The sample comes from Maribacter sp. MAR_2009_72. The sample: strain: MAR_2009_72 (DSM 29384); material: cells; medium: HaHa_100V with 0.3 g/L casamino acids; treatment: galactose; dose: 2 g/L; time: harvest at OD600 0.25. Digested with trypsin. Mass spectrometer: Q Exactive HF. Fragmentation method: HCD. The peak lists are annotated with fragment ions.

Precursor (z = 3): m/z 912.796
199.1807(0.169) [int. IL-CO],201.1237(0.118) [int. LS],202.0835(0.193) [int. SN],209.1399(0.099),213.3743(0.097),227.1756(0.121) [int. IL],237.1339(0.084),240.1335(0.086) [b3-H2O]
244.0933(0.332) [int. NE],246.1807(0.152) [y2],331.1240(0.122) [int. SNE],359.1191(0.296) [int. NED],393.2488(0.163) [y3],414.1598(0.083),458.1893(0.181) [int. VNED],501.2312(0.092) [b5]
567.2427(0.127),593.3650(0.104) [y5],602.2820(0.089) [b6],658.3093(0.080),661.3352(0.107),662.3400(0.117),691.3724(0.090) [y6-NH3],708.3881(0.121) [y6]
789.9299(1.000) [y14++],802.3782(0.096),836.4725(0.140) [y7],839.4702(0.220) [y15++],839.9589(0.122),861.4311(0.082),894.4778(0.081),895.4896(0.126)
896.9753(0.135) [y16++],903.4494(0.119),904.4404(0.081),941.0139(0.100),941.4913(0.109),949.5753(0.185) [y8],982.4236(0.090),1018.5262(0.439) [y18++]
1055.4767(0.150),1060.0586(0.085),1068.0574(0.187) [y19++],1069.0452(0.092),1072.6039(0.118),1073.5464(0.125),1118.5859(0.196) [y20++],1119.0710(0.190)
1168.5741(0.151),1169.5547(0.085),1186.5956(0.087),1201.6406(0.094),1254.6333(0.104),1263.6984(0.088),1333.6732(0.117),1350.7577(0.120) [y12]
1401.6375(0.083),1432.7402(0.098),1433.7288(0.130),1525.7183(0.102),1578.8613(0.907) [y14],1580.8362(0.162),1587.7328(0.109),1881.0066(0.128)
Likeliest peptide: GLSNETVNEDVPMSNSILKDSIFVK
Chance of being right: 99%
Runners-up: none
Mods: none; Elemental formula: C118H194N30O42S; Theoretical neutral mass: 2735.3688 Da; Matched intensity: 59%; Bonds covered: 13 of 24; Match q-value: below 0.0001; Neutral mass: 2735.366 Da